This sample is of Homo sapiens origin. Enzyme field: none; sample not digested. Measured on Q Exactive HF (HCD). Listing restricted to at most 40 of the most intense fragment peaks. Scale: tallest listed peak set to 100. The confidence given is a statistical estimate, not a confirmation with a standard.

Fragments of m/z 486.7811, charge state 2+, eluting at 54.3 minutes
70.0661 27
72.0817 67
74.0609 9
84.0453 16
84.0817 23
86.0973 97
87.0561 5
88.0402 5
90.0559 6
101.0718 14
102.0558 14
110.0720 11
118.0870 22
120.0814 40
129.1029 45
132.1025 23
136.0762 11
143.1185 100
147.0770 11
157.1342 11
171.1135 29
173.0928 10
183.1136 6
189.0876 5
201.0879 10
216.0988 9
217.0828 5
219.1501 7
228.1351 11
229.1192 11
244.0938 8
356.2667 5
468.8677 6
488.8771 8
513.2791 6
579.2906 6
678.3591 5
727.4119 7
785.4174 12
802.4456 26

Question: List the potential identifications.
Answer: GLGERITQV (confidence 0.99)

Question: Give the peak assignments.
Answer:
a2: 143.1185
Imm-L/I: 86.0973
Imm-V: 72.0817
b2: 171.1135
y7: 802.4456
y1: 118.0870
Imm-E-H2O: 84.0453
Imm-Q: 101.0718
Imm-E: 102.0558
y7-NH3: 785.4174
b3: 228.1351
y2-NH3: 229.1192
Imm-T: 74.0609
b7: 727.4119
b5: 513.2791

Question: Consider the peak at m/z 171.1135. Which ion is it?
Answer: The peak at m/z 171.1135 is b2: the first 2 residues (GL), charge 1+.